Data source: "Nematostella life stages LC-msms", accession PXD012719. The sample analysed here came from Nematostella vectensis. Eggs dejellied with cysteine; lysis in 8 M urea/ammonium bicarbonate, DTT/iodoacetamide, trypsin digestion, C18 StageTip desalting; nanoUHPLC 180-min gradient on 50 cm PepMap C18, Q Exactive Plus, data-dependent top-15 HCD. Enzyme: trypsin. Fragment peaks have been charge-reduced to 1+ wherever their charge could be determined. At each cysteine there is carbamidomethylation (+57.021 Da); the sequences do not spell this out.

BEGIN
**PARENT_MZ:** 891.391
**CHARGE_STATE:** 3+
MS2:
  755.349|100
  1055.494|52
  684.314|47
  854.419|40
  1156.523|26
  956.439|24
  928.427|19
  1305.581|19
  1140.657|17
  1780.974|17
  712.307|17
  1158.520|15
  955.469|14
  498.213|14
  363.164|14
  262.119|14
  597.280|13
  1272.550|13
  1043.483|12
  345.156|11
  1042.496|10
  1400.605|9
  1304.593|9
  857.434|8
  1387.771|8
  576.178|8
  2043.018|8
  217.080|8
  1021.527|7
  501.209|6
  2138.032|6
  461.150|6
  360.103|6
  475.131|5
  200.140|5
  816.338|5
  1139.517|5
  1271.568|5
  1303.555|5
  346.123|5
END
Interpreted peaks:
y_6	755.349
b_9	1055.494
y_5	684.314
y_7	854.419
b_6	712.307
y_8	955.469
y_3	498.213
y_4	597.280
y_11	1272.550
y_9	1042.496
b_12	1400.605
TD internal	217.080
b_4	501.209
TDED internal	461.150
DED internal	360.103
DEDD internal	475.131
b_10-NH3	1139.517
b_11	1271.568
TDE internal	346.123
Assignment: TFDHPNPFVTDEDDSTVASVCYR, probability 99%
Elemental formula: C115H166N30O42S
Share of listed intensity explained: 59%
Source protein: Eukaryotic translation initiation factor 3 subunit D (v1g235689, A7SMR1)
Location: 344-366
Protein's organism: Nematostella vectensis
Neutral mass: 2671.151 Da